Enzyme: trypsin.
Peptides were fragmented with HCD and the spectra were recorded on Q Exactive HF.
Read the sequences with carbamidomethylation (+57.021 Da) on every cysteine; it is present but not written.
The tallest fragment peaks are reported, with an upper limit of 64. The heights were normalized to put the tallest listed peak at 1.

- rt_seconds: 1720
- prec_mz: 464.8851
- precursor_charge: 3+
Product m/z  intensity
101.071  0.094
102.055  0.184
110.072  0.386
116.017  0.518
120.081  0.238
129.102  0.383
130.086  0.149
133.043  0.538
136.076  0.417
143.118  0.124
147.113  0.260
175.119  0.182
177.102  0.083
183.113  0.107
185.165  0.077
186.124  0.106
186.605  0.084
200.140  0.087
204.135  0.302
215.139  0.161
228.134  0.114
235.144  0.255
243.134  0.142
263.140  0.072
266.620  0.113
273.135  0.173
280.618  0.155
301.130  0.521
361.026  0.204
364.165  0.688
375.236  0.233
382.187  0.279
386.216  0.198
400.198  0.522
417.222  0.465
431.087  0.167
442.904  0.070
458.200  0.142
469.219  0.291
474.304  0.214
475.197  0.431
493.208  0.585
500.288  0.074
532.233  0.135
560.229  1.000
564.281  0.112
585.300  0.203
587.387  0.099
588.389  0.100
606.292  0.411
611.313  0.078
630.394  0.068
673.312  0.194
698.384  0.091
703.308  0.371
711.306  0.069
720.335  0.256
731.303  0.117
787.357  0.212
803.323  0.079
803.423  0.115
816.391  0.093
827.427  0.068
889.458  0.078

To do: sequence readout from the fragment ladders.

The precursor m/z of 464.8851 at charge 3+ translates to a neutral mass of 1391.633 Da.

y ladder from the C-terminus, baseline water + proton = 19.018:
y1 147.113: +128.095 = K
y2 204.135: +57.022 = G
y3 364.165: +160.030 = C(+57.02)
y4 493.208: +129.043 = E
y5 606.292: +113.084 = L/I
y6 720.335: +114.043 = N
Intact peptide (MH+) less the final y ion: 672.31 = a gap that this step does not resolve

b series, N-terminal residue first, counted from a proton (1.007):
b2 301.130: +300.123 = a gap that may be H + Y, or N + W (this step gives no order)
b3 400.198: +99.068 = V
b4 560.229: +160.031 = C(+57.02)
b5 673.312: +113.083 = L/I
b6 787.357: +114.045 = N

Reading, N- to C-terminus: {300.123}VCLNLECGK (unresolved stretches are given as masses). L is written for L/I.

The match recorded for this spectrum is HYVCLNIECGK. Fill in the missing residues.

- HY: calculated 300.122, observed 300.123
Total: 1391.633 Da calculated, 1391.633 Da from the precursor.

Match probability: 0.99
Identified fragments: 147.113 y1, 204.135 y2, 364.165 y3, 493.208 y4, 606.292 y5, 720.335 y6, 301.130 b2, 400.198 b3, 560.229 b4, 280.618 b4 2+, 673.312 b5, 787.357 b6, 129.102 y1-H2O, 130.086 y1-NH3, 186.124 y2-H2O, 475.197 y4-H2O, 703.308 y6-NH3, 816.391 y7-NH3, 382.187 b3-H2O, 273.135 a2, 532.233 a4, 200.140 internal-LN-CO, 215.139 internal-IE-CO, 228.134 internal-LN, 235.144 internal-YV-CO, 243.134 internal-IE, 263.140 internal-YV, 102.055 E immonium, 110.072 H immonium, 133.043 C(cam) immonium, 136.076 Y immonium